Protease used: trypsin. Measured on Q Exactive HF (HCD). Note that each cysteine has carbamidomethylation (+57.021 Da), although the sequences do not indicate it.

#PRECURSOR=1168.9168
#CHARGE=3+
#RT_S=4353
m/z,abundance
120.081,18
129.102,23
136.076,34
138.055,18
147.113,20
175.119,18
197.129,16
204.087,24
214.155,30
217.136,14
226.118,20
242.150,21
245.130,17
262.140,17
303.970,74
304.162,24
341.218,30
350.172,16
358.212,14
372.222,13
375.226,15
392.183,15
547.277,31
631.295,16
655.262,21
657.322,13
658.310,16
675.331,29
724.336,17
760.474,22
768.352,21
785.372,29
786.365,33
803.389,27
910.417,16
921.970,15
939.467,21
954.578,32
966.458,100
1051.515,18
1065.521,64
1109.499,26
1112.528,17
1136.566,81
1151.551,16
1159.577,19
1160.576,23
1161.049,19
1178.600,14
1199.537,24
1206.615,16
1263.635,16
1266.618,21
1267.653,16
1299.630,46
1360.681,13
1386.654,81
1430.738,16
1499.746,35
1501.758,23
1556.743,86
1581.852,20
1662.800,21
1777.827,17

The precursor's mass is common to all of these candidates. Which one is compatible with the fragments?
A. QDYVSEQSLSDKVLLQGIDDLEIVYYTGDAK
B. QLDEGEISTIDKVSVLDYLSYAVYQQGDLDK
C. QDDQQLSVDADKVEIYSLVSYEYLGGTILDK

The answer is B.

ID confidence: very strong
Identified fragments:
mz,ion
966.458,y8
1556.743,b28-H2O 2+
1136.566,y10
1386.654,y12
1065.521,y9
1299.630,y11
1499.746,y13
136.076,immonium Y
786.365,y7-NH3
547.277,y5
214.155,a2
785.372,b7
675.331,y6
803.389,y7
129.102,y1-H2O
1501.758,y27-NH3 2+
655.262,b6-NH3
242.150,b2
1662.800,y14
147.113,y1
262.140,y2
1777.827,y15
658.310,y6-NH3
921.970,b17 2+
375.226,y3
392.183,internal-LDY
1360.681,y24 2+
657.322,y6-H2O